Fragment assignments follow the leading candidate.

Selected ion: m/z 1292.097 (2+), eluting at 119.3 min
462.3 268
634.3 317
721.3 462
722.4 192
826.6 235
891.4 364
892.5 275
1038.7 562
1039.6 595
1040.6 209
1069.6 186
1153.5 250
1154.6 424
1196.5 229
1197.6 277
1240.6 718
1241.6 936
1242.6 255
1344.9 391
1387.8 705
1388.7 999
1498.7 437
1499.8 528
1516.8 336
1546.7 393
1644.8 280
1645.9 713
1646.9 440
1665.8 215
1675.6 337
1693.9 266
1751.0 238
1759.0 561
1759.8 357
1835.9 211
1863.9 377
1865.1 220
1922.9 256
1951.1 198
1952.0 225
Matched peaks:
ion	m/z
y4+	462.3
y6+	634.3
y7+	721.3
y9+	891.4
y10+	1038.7
y11+	1153.5
y12+	1240.6
y13+	1387.8
y15+	1644.8
y22++	1241.6
b7+	826.6
b10+	1196.5
y7+ isotope	722.4
ID: TAEVFDYLEQFSDFGLSGN(+0.98)SDLK (90%)
Modifications: deamidation on N19
Formula: C116H167N25O42
Theoretical neutral mass: 2582.1700 Da
Share of listed intensity explained: 36%
Backbone bonds with an ion: 11 of 22
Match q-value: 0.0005
Measured neutral mass: 2582.179 Da
Residues whose order the peaks leave open: A2-Y7, E9-Q10, G15-L16, G18-N19, S20-K23

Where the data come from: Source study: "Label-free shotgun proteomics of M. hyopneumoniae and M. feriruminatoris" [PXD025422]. Species in the dataset: Mesomycoplasma hyopneumoniae 232 and Mycoplasma feriruminatoris. Proteolysis: trypsin. The measurements used LTQ Orbitrap Velos as the mass spectrometer and CID for fragmentation. Expect fragment mass errors of up to 0.5 m/z.